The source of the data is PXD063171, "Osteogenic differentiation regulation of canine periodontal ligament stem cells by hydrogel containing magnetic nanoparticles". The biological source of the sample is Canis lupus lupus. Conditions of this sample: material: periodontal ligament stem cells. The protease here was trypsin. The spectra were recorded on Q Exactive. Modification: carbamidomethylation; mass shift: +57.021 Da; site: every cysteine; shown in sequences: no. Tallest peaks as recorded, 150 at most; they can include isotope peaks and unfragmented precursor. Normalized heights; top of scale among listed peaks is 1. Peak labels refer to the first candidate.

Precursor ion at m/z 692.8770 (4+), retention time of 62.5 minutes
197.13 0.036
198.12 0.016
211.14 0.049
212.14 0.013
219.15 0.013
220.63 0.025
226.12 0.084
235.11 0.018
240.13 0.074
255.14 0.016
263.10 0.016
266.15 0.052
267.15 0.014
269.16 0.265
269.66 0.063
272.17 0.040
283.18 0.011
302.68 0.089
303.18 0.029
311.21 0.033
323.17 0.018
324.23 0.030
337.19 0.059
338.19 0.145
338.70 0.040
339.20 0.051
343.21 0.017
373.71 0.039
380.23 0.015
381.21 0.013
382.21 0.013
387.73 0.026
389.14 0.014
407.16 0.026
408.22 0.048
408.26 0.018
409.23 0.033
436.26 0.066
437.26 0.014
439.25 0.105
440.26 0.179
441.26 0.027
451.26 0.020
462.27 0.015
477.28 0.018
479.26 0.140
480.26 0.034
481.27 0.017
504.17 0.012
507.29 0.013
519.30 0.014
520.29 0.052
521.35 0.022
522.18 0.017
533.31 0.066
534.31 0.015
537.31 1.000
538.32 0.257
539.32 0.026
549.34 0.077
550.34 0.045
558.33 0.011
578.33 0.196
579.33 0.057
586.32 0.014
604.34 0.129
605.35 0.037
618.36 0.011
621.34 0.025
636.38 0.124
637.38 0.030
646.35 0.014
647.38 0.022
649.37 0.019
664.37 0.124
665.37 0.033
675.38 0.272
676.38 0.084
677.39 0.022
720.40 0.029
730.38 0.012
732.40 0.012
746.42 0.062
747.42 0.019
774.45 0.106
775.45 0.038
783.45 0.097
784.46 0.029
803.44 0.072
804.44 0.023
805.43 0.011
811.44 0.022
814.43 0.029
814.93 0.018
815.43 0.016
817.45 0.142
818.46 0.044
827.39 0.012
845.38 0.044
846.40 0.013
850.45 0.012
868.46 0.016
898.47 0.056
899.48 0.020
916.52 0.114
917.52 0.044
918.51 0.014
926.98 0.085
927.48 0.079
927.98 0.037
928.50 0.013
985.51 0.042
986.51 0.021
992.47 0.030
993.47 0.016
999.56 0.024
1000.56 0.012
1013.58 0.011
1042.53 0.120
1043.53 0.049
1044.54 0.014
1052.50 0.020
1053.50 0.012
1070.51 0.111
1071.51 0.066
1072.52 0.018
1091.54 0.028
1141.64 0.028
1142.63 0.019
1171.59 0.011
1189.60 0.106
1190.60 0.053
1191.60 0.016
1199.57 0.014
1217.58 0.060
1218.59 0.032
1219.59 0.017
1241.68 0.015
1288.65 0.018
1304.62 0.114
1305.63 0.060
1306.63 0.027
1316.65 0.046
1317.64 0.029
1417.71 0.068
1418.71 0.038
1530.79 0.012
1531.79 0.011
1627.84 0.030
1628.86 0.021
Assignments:
197.13	internal-PV
211.14	internal-PL
212.14	a3
220.63	y4++
226.12	internal-PGA
235.11	internal-DF-CO
240.13	b3
255.14	y2-NH3
263.10	internal-DF
266.15	internal-PPA
267.15	internal-PPA isotope
269.16	y5++
269.66	y5++ isotope
272.17	y2
311.21	a4
323.17	internal-PGAP
324.23	internal-PLL
337.19	internal-PPAA
339.20	b4
343.21	y3
382.21	internal-PAAAA
407.16	internal-DFGS
408.26	a5
436.26	b5
437.26	b5 isotope
439.25	internal-PLLD
440.26	y4
441.26	y4 isotope
462.27	internal-PVPPA
479.26	internal-PPAAAA
480.26	internal-PPAAAA isotope
481.27	internal-PAAAAV
520.29	y5-NH3
533.31	b6
534.31	b6 isotope
537.31	y5
538.32	y5 isotope
539.32	y5 2nd isotope
549.34	internal-PGAPLL
550.34	internal-PGAPLL isotope
586.32	internal-PLLDF
604.34	b7
605.35	b7 isotope
636.38	y6
637.38	y6 isotope
647.38	a8
675.38	b8
676.38	b8 isotope
746.42	b9
747.42	b9 isotope
783.45	y7
784.46	y7 isotope
814.43	y15++
814.93	y15++ isotope
815.43	y15++ 2nd isotope
817.45	b10
818.46	b10 isotope
898.47	y8
899.48	y8 isotope
916.52	b11
917.52	b11 isotope
926.98	y18++
927.48	y18++ isotope
927.98	y18++ 2nd isotope
985.51	y9
986.51	y9 isotope
1013.58	b12
1042.53	y10
1043.53	y10 isotope
1044.54	y10 2nd isotope
1141.64	b14
1142.63	b14 isotope
1171.59	y11-H2O
1189.60	y11
1190.60	y11 isotope
1191.60	y11 2nd isotope
1304.62	y12
1305.63	y12 isotope
1306.63	y12 2nd isotope
1417.71	y13
1418.71	y13 isotope
1530.79	y14
1531.79	y14 isotope
1627.84	y15
What it could be:
- AAPVPPAAAAVPGAPLLDFGSDFVPPAPR	0.99
Modified residues: none
Calculated mass: 2767.4697 Da
Precursor error: +3.3 ppm
Share of listed intensity explained: 72%
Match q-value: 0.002
Precursor neutral mass: 2767.479 Da
Order not fixed by the main ion series: A1-P3, G13-A14, P28-R29